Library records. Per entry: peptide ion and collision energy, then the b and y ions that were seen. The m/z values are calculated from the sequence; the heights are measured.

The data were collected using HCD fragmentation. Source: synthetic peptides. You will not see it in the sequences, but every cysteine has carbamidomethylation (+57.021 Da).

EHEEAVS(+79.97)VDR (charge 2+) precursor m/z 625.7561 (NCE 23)
175.119 (220) y(1), 267.109 (1000) b(2), 290.146 (140) y(2), 389.214 (150) y(3), 396.151 (450) b(3),
525.194 (180) b(4), 556.213 (420) y(4), 561.235 (260) y(9)++, 596.231 (160) b(5), 655.281 (120) y(5),
695.299 (320) b(6), 726.318 (380) y(6), 855.361 (300) y(7), 984.403 (720) y(8), 1076.393 (100) b(9)

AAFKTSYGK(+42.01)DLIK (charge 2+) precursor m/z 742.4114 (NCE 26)
143.081 (30) b(2), 147.113 (70) y(1), 260.197 (60) y(2), 290.150 (50) b(3), 373.281 (40) y(3),
418.245 (130) b(4), 483.269 (40) y(8)++, 488.308 (50) y(4), 519.293 (170) b(5), 556.275 (110) b(10)++,
597.840 (370) y(10)++, 606.325 (30) b(6), 612.817 (40) b(11)++, 671.374 (440) y(11)++, 706.893 (120) y(12)++,
715.435 (190) y(6), 769.388 (100) b(7), 878.498 (170) y(7), 965.530 (480) y(8), 996.515 (30) b(9),
1066.578 (1000) y(9), 1111.542 (200) b(10), 1194.673 (130) y(10), 1224.626 (120) b(11), 1337.710 (140) b(12)

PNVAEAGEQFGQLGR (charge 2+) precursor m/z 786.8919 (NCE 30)
175.119 (40) y(1), 212.103 (1000) b(2), 232.140 (100) y(2), 311.171 (560) b(3), 345.224 (80) y(3),
382.208 (200) b(4), 473.283 (30) y(4), 511.251 (150) b(5), 530.305 (150) y(5), 582.288 (80) b(6),
639.310 (20) b(7), 677.373 (140) y(6), 768.352 (30) b(8), 805.432 (170) y(7), 896.411 (20) b(9),
934.474 (90) y(8), 991.496 (480) y(9), 1062.533 (460) y(10), 1191.575 (350) y(11), 1262.612 (430) y(12),
1361.681 (140) y(13), 1475.724 (40) y(14)

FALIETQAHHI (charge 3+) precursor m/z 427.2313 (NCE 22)
132.102 (30) y(1), 219.113 (520) b(2), 269.161 (80) y(2), 303.161 (20) y(5)++, 332.197 (90) b(3),
353.685 (80) y(6)++, 406.220 (70) y(3), 418.206 (200) y(7)++, 445.281 (30) b(4), 474.749 (490) y(8)++,
477.257 (120) y(4), 531.291 (1000) y(9)++, 566.809 (480) y(10)++, 574.324 (20) b(5), 574.796 (10) b(10)++,
605.315 (60) y(5), 706.363 (140) y(6), 835.406 (230) y(7), 948.490 (40) y(8)

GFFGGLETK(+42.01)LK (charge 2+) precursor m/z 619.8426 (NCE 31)
147.113 (80) y(1), 205.097 (360) b(2), 260.197 (90) y(2), 352.166 (60) b(3), 409.187 (40) b(4),
430.302 (120) y(3), 466.208 (20) b(5), 517.798 (120) y(9)++, 531.350 (260) y(4), 579.293 (20) b(6),
660.393 (330) y(5), 773.477 (140) y(6), 830.498 (420) y(7), 887.520 (1000) y(8), 1034.588 (350) y(9)

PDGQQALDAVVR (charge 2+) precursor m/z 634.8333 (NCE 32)
175.119 (210) y(1), 213.087 (430) b(2), 270.108 (250) b(3), 274.187 (110) y(2), 373.256 (90) y(3),
398.167 (360) b(4), 444.293 (560) y(4), 526.226 (140) b(5), 559.320 (430) y(5), 597.263 (90) b(6),
672.404 (610) y(6), 710.347 (30) b(7), 743.441 (1000) y(7), 825.374 (70) b(8), 871.500 (750) y(8),
896.411 (30) b(9), 995.479 (30) b(10), 999.558 (110) y(9), 1056.580 (540) y(10), 1094.548 (10) b(11),
1171.607 (430) y(11)

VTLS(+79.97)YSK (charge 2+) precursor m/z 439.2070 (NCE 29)
147.113 (1000) y(1), 201.123 (820) b(2), 234.145 (320) y(2), 564.207 (230) y(4), 677.291 (480) y(5),
778.338 (340) y(6)